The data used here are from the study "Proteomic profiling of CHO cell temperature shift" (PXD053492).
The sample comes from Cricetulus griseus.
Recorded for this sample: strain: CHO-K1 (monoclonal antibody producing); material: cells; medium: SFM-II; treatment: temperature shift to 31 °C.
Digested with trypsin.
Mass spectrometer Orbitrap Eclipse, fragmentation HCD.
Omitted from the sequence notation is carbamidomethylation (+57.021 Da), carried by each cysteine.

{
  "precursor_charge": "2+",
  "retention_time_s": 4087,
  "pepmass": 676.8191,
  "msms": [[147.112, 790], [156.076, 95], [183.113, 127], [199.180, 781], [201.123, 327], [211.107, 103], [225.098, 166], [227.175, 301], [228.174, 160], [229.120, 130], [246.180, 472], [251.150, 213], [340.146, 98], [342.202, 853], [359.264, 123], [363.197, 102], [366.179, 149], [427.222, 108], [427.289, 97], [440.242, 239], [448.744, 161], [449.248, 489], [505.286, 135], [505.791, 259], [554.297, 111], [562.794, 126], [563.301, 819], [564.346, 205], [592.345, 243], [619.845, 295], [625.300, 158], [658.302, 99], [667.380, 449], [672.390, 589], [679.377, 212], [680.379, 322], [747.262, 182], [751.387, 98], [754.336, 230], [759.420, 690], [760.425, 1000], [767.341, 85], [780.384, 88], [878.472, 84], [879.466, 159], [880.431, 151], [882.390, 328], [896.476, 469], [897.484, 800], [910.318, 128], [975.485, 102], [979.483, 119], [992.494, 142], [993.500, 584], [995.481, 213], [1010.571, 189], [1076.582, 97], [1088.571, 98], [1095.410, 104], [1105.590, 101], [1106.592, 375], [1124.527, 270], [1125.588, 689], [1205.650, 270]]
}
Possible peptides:
1. EVELQEFDSTR, 0.90
Modifications: none | Theoretical neutral mass: 1351.6256 Da | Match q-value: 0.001 | Measured neutral mass: 1351.624 Da | Residues whose order the peaks leave open: E1-V2, F7-D8, S9-R11
Identified fragments: a2 (201.123) | b2-H2O (211.107) | b2 (229.120) | b3-H2O (340.146) | y3 (363.197) | y5 (625.300) | y6 (754.336) | y7 (882.390) | y8 (995.481) | y9 (1124.527)